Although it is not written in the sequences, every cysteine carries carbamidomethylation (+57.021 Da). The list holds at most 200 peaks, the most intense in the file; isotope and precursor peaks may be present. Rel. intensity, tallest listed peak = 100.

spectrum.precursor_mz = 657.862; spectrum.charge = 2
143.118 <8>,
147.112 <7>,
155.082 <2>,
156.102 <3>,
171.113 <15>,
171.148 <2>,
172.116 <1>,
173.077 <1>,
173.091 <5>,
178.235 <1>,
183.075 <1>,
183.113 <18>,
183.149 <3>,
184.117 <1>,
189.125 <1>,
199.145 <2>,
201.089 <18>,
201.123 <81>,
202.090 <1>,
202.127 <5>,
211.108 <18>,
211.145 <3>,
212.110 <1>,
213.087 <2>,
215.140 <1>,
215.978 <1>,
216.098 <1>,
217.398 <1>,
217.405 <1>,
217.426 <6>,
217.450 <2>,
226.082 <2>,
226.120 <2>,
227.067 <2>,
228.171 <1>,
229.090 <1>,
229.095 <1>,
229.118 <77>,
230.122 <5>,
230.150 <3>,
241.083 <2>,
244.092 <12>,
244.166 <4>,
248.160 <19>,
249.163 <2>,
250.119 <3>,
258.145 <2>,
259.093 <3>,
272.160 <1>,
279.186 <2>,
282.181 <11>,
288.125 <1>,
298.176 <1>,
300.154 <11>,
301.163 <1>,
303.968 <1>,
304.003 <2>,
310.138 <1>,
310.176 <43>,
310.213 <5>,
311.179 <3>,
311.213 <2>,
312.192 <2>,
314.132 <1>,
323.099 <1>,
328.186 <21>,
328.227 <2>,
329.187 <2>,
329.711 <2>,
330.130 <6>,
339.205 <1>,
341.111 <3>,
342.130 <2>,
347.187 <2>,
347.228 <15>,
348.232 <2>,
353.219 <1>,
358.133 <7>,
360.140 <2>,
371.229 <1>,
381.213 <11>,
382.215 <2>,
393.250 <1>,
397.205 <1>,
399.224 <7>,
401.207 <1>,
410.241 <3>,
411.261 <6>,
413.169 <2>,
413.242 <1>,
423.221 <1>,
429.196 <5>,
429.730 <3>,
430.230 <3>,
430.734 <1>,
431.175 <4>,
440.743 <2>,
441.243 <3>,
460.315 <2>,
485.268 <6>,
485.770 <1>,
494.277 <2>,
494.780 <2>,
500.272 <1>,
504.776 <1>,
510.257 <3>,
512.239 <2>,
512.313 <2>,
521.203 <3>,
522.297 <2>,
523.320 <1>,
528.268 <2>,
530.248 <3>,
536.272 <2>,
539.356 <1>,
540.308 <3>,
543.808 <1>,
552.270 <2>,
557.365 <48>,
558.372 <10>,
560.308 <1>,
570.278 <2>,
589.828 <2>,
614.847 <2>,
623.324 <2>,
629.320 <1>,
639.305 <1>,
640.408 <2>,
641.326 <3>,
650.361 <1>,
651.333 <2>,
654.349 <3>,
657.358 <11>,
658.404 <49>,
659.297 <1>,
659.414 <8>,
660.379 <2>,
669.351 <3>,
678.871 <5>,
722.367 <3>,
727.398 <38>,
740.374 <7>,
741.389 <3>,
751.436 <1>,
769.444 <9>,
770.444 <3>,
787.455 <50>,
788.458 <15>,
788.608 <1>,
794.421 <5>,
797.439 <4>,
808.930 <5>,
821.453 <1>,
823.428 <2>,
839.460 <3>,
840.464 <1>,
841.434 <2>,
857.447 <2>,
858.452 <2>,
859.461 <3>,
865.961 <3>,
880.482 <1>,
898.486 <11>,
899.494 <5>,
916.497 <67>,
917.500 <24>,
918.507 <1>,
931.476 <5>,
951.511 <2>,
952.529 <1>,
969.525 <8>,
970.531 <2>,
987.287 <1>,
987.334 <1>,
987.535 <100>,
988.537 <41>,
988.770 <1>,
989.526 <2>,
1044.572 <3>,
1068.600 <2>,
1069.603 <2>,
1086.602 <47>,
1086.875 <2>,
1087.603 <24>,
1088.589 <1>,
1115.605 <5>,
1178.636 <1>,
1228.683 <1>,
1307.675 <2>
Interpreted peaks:
int(VA-CO) 143.118
y1 147.112
int(VA) 171.113
int(VV-CO) 171.148
int(VA) iso1 172.116
int(PI-CO) 183.149
int(VV) 199.145
a2 201.123
a2 iso1 202.127
b2-H2O 211.108
int(PI) 211.145
b2-H2O iso1 212.110
b2 229.118
b2 iso1 230.122
y2-H2O 230.150
int(EE-H2O) 241.083
y2 248.160
y2 iso1 249.163
int(EE) 259.093
int(VAE) 300.154
b3-H2O 310.176
int(PIV) 310.213
b3-H2O iso1 311.179
int(PIV) iso1 311.213
int(TPI) 312.192
b3 328.186
b3 iso1 329.187
y6++ 329.711
int(AEE) 330.130
int(EET-H2O) 342.130
y3 347.228
y3 iso1 348.232
int(EET) 360.140
a4 371.229
b4-H2O 381.213
b4-H2O iso1 382.215
b4 399.224
int(TPIV) 411.261
int(VAEE) 429.196
int(AEET) 431.175
y4 460.315
y9-H2O++ 485.268
y9-H2O++ iso1 485.770
a5 500.272
b5-H2O 510.257
b5 528.268
y5-H2O 539.356
y10++ 543.808
y5 557.365
y5 iso1 558.372
y6-H2O 640.408
y7-H2O 769.444
y7-H2O iso1 770.444
y7 787.455
y7 iso1 788.458
y8-H2O 898.486
y8-H2O iso1 899.494
y8 916.497
y8 iso1 917.500
y8 iso2 918.507
y9-H2O 969.525
y9-H2O iso1 970.531
y9 987.535
y9 iso1 988.537
y10-H2O 1068.600
y10-H2O iso1 1069.603
y10 1086.602
y10 iso1 1087.603
Putative peptide: EVVAEETPIVTK, 99%
Theoretical neutral mass: 1313.7078 Da
Share of listed intensity explained: 69%
Species: Bos taurus
Residues whose order the peaks leave open: E1-V2

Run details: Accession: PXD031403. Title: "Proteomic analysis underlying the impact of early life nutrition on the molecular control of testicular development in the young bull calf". Sample source (organism): Bos taurus. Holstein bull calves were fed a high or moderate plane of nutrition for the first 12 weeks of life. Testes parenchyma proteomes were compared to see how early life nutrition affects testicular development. Recorded for this sample: material: testes parenchyma. Enzymatic digestion was performed using trypsin. MS/MS on Q Exactive, fragmentation by HCD.